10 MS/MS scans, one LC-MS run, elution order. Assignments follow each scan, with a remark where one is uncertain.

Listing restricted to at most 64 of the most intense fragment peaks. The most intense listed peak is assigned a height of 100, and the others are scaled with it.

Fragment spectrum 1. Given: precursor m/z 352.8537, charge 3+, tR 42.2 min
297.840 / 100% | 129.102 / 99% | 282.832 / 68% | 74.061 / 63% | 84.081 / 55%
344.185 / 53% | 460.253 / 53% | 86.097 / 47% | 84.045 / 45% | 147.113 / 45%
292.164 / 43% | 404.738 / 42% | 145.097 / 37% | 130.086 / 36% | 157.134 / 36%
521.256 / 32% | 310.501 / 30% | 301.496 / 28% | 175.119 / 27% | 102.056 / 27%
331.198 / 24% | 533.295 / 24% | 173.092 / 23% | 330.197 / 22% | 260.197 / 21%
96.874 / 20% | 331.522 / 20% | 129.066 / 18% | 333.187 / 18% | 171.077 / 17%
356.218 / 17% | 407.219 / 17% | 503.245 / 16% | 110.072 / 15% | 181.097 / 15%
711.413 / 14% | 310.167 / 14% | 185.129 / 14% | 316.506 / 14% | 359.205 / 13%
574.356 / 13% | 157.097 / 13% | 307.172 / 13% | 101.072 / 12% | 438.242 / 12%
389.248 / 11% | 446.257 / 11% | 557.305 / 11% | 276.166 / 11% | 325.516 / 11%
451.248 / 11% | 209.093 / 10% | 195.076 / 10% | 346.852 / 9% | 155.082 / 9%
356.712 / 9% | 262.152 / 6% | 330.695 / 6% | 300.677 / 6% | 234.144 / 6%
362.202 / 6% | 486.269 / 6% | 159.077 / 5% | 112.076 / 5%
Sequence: M(ox)TPHKE(cam)IK (0.40); else M(ox)TPHK(cam)EIK (0.35); else anything else (0.25)
The site of the modification is ambiguous.
Interpreted peaks (best match):
y1 2+	74.06
immonium K-NH3	84.08
immonium L/I	86.10
immonium H	110.07
y1-H2O	129.10
y1-NH3	130.09
y1	147.11
y2	260.20
precursor-CH4SO 3+	331.52
precursor-H2O 3+	346.85
y5 2+	356.22
y6 2+	404.74
y3	446.26
y4	574.36
y5	711.41

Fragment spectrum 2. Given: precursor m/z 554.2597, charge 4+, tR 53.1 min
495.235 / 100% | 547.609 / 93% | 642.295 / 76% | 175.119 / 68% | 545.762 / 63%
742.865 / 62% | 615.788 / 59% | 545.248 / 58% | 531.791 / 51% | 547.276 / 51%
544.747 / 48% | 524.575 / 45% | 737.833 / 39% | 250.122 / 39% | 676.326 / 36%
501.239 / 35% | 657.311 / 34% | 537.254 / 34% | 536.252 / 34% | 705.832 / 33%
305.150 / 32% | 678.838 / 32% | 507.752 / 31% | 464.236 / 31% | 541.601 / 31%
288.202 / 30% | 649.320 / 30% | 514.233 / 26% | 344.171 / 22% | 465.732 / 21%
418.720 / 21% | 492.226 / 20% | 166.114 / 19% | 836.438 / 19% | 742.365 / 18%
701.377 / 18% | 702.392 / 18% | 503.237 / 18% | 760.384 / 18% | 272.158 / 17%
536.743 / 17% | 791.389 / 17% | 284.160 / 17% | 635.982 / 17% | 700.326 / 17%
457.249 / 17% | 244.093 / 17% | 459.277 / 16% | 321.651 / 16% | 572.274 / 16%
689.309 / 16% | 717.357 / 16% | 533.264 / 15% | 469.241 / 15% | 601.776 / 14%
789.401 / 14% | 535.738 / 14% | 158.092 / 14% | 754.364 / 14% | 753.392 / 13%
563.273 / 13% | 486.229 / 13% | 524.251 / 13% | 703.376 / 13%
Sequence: DQNRQPPM(ox)SESPGTPEDRR via the M+1 peak (0.98)
Cleavages seen: 11 of 18; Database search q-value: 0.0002
Interpreted peaks:
y1-NH3	158.09
y2 2+	166.11
y1	175.12
b2	244.09
b5 2+	321.65
y8 2+	464.24
b8 2+	492.23
y9 2+	507.75
b4	514.23
y14 3+	524.58
b9 2+	535.74
y10-H2O 2+	563.27
y10 2+	572.27
y11 2+	615.79
b5	642.30
y17 3+	657.31
y12 2+	689.31
y13-CH4SO 2+	705.83
y13 2+	737.83

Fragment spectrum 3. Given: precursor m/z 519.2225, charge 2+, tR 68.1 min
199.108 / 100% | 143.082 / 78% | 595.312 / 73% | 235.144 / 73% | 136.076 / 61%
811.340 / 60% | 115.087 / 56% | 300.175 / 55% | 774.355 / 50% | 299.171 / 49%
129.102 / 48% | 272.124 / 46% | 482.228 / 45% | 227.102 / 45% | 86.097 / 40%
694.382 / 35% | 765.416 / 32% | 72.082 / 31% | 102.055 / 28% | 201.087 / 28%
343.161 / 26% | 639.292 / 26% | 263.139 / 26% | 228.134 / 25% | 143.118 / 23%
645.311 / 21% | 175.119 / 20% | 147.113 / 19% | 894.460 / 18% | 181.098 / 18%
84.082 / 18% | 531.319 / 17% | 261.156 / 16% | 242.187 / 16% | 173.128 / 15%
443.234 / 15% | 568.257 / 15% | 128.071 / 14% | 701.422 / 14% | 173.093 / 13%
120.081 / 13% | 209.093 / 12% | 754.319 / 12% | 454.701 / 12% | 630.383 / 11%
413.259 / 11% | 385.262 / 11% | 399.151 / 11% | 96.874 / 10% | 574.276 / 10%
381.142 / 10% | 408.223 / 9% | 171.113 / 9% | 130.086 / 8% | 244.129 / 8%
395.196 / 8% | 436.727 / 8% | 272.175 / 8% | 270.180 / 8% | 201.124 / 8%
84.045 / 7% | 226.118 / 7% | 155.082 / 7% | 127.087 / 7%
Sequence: (+26)-EAGDAC(cam)FNK (0.50); else anything else (0.50)
Interpreted peaks:
immonium E-H2O	84.05
immonium K-NH3	84.08
immonium E	102.06
immonium F	120.08
a1	128.07
y1-H2O	129.10
y1-NH3	130.09
y1	147.11
a2	199.11
b2-H2O	209.09
b2	227.10
y2-NH3	244.13
y2	261.16
b4-H2O	381.14
b4	399.15
y3	408.22
y4	568.26
y5	639.29
y6	754.32
y7	811.34

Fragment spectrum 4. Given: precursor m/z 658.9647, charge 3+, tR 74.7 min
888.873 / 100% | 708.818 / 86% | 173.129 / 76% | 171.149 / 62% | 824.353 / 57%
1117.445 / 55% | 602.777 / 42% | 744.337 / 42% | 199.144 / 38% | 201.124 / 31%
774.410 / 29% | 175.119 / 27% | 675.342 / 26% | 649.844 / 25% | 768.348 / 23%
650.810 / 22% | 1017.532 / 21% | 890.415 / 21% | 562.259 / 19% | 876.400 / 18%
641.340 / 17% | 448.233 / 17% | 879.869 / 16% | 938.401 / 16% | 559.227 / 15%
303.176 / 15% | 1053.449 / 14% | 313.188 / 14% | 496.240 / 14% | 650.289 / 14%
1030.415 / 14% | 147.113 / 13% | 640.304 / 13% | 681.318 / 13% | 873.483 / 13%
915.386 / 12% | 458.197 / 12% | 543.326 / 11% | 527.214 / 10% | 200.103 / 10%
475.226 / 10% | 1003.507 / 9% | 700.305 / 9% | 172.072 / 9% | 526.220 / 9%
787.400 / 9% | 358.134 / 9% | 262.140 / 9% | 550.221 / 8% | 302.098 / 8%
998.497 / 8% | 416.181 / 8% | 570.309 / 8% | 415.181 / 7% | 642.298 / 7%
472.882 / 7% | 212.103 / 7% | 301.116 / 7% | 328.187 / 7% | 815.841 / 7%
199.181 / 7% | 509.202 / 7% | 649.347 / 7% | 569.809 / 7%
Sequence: VVEC(cam)APDGRN(deam)NQADLC(cam)R (0.90)
Cleavages seen: 9 of 16; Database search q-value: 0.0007
Interpreted peaks:
a2	171.15
y1	175.12
b2	199.14
QA internal	200.10
b3	328.19
N(deam)NQ internal	358.13
y3	448.23
y10 2+	602.78
y12-NH3 2+	700.31
y12 2+	708.82
y13 2+	744.34
y14-NH3 2+	815.84
y14 2+	824.35
y7	876.40
y15-H2O 2+	879.87
y15 2+	888.87
y16 2+	938.40

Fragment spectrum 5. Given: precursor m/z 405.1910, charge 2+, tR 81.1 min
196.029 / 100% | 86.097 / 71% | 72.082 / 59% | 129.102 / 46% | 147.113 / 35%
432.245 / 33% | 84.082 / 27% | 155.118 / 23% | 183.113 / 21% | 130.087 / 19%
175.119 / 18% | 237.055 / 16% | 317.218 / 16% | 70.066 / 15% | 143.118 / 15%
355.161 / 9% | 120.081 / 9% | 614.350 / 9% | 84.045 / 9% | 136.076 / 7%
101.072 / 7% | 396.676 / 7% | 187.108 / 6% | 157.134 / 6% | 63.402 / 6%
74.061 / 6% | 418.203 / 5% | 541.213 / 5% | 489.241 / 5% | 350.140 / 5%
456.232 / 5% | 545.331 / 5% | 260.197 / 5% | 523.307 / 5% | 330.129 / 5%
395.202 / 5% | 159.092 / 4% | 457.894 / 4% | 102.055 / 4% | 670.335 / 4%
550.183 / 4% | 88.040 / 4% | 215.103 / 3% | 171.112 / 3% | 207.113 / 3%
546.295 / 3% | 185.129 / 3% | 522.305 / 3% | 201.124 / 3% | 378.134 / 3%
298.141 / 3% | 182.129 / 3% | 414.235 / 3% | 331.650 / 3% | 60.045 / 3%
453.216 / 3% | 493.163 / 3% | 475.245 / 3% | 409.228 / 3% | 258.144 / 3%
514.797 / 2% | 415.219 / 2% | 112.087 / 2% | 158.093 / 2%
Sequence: (ac)-STM(ox)DGLK (0.90)
Cleavages seen: 4 of 6; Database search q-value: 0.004
Interpreted peaks:
immonium S	60.05
immonium T	74.06
immonium K-NH3	84.08
immonium L/I	86.10
immonium D	88.04
a1	102.06
y1-H2O	129.10
y1-NH3	130.09
y1	147.11
y2	260.20
y3	317.22
a3	350.14
b3	378.13
precursor-NH3 2+	396.68
y4-H2O	414.24
y4-NH3	415.22
y4	432.25
b4	493.16
b5	550.18

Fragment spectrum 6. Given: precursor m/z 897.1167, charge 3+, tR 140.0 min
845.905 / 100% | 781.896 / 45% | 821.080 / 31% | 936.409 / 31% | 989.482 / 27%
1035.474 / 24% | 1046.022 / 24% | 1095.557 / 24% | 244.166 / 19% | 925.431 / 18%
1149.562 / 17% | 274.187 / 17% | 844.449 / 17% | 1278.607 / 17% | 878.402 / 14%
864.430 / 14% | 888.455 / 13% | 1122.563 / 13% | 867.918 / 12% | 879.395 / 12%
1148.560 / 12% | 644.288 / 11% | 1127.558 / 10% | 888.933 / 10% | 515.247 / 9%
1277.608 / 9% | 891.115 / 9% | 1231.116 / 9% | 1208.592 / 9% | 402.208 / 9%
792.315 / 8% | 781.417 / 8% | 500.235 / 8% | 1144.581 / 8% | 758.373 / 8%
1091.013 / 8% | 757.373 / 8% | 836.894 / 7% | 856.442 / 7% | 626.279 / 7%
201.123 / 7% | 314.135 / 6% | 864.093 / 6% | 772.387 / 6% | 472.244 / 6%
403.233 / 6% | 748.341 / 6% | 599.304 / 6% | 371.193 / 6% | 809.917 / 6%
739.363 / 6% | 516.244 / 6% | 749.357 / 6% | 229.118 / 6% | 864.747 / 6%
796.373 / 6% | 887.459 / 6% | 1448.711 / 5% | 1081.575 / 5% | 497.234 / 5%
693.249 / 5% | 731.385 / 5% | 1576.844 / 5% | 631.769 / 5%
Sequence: VEN(deam)GVVIKDGDPIYLSADREDEVR (0.85); else anything else (0.15)
Cleavages seen: 10 of 23; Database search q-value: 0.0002
Interpreted peaks:
a2	201.12
b2	229.12
y2	274.19
N(deam)GVV internal	371.19
y6 2+	402.21
y3	403.23
a5	472.24
b5	500.24
b6	599.30
y13 2+	781.90
y22 3+	821.08
y23 3+	864.09
y23 3+ M+1	864.43
y15 2+	867.92
precursor-H2O 3+	891.12
y16 2+	925.43
y18 2+	1046.02
y19 2+	1095.56
b11	1127.56
b22 2+	1208.59
y22 2+	1231.12
y12-NH3	1448.71

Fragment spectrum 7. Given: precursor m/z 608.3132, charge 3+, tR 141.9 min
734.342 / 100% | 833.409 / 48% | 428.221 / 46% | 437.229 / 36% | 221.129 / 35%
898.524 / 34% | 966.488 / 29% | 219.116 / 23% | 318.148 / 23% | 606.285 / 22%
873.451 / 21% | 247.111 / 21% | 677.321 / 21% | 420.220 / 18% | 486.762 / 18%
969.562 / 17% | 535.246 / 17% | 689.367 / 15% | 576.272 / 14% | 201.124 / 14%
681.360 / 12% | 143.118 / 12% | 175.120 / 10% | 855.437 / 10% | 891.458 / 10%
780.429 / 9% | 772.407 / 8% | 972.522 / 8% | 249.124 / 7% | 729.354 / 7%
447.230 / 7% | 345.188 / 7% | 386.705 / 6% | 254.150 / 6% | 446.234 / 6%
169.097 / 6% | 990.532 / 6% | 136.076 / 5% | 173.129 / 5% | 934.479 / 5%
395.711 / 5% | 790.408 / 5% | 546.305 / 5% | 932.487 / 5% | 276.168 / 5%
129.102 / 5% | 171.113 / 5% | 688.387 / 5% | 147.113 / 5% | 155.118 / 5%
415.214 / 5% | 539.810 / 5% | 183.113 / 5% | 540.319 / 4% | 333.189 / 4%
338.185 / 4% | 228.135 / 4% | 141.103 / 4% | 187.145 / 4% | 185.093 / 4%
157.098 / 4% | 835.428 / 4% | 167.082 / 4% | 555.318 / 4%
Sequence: M(ox)K(glut)SVITTVVGAADSASR (0.60); else anything else (0.40)
Interpreted peaks:
VG-CO internal	129.10
VG internal	157.10
TV-CO internal	173.13
y1	175.12
TV-H2O internal	183.11
TV internal	201.12
VGA internal	228.14
y3	333.19
b6-H2O 2+	386.71
b6 2+	395.71
y4	420.22
b7-H2O 2+	437.23
b7 2+	446.23
b8-H2O 2+	486.76
y5	535.25
b4	576.27
y6	606.29
y7	677.32
b5	689.37
y8	734.34
b6	790.41
y9	833.41
b7-H2O	873.45
b7	891.46
y10	932.49
b8-H2O	972.52
b8	990.53

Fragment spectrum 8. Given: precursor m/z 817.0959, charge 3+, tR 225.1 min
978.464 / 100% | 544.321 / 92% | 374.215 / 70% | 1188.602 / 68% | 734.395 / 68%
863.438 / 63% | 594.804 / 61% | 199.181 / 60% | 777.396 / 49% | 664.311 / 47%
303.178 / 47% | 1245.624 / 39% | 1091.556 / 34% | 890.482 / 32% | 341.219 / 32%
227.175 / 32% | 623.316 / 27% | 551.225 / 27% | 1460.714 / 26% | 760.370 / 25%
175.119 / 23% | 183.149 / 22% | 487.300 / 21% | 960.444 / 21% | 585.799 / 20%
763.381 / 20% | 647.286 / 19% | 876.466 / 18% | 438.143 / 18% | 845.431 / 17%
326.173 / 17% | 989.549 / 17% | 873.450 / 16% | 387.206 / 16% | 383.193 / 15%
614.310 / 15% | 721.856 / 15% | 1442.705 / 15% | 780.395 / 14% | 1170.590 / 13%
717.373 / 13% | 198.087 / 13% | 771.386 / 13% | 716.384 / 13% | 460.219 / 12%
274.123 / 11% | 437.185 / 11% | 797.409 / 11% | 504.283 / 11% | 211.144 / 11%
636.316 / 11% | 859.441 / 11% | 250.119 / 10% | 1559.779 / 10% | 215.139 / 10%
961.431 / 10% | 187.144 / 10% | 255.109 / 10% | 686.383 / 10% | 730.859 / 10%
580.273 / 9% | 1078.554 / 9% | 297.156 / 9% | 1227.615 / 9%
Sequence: LINYC(cam)LIVGGTGPLDEW(kyn)GIAGAR (0.90)
Cleavages seen: 18 of 22
Interpreted peaks:
y1	175.12
PL-CO internal	183.15
a2	199.18
PL internal	211.14
b2	227.18
C(cam)L internal	274.12
y3	303.18
PLD internal	326.17
b3	341.22
y4	374.22
GPLD internal	383.19
C(cam)LI internal	387.21
YC(cam)L internal	437.19
NYC(cam) internal	438.14
y5	487.30
b4	504.28
y6	544.32
INYC(cam) internal	551.23
y11-H2O 2+	585.80
y11 2+	594.80
y12-H2O 2+	614.31
y12 2+	623.32
a5	636.32
b5-NH3	647.29
b5	664.31
y7-NH3	717.37
y15-H2O 2+	721.86
y15 2+	730.86
y7	734.40
b6-NH3	760.37
y16-H2O 2+	771.39
b6	777.40
y16 2+	780.40
y8-H2O	845.43
y8	863.44
b7-NH3	873.45
b7	890.48
y9-NH3	961.43
y9	978.46
b8	989.55
y10	1091.56
y11-H2O	1170.59
y11	1188.60
y12-H2O	1227.62
y12	1245.62
y15-H2O	1442.71
y15	1460.71
y16	1559.78

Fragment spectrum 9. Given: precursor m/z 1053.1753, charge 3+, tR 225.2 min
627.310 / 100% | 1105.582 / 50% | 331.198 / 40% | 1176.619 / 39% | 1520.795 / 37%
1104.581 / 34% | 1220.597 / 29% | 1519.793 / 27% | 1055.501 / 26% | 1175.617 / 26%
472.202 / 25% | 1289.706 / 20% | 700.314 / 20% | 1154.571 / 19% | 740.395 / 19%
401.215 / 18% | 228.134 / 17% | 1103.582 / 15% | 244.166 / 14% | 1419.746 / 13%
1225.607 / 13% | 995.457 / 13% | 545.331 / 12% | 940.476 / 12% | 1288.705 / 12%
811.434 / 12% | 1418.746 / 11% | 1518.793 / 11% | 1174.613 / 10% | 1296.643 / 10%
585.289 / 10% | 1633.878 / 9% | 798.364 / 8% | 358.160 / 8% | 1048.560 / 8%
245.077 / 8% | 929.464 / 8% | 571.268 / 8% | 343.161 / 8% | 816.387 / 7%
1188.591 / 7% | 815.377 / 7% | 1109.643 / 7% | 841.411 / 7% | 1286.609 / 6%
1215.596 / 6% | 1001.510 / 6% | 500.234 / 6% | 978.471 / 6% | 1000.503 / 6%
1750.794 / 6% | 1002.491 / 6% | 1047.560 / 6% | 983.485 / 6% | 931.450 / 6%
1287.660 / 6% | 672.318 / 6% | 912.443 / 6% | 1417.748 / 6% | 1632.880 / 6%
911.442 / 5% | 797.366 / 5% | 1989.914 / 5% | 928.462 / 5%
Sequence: ALEGEAEW(ox)EAKIEELM(ox)AAVDEAIPEPER (0.30); else anything else (0.70)
Interpreted peaks:
y3	401.22
b5	500.23
b6	571.27
y5	627.31
a7	672.32
b7	700.31
y6	740.40
y7	811.43
y8	940.48
y9	1055.50
y10	1154.57
y21-H2O 2+	1220.60
y11	1225.61
y12	1296.64

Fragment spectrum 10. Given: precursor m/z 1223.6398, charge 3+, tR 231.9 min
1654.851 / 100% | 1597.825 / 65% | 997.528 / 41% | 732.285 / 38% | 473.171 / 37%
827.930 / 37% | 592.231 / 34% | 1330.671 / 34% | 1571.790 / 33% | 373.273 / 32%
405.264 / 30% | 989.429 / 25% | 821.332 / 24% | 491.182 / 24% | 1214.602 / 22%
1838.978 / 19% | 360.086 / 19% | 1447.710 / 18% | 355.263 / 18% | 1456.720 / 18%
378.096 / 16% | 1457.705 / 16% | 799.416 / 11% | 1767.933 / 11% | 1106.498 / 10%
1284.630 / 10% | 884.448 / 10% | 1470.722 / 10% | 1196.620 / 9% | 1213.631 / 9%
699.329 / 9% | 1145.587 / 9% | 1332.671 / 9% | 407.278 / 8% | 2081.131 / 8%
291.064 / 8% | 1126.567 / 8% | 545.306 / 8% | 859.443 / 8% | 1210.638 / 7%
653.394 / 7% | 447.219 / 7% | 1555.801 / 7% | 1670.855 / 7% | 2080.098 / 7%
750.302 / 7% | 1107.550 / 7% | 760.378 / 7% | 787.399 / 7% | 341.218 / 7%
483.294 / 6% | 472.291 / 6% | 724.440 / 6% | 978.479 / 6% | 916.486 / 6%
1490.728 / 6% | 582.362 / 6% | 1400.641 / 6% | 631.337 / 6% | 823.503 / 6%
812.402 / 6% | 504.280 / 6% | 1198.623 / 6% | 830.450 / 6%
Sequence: GGVVDEAAIAEAINGGVIAGAGLDVYASEPLAEDSPLR via the M+2 peak (0.55); else GGVVDEAAIAEAIN(deam)GGVIAGAGLDVYASEPLAEDSPLR via the M+1 peak (0.15); else anything else (0.30)
Either deamidation, or the instrument picked a heavier isotope.
Interpreted peaks (best match):
y4	472.29
b8	699.33
y7	787.40
b9	812.40
y9	997.53
y10	1126.57
b13	1196.62
y12	1284.63
y13	1447.71
y32 2+	1555.80
y36-H2O 2+	1767.93

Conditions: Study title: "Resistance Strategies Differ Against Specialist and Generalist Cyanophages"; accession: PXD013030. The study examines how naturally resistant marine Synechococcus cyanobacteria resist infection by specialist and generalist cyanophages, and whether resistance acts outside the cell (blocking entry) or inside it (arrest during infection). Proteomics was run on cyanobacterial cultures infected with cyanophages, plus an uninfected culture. Conditions of this sample: organism: Synechococcus; treatment: cyanophage infection. Proteolysis was carried out with trypsin. Peptides were fragmented with HCD and the spectra were recorded on Q Exactive.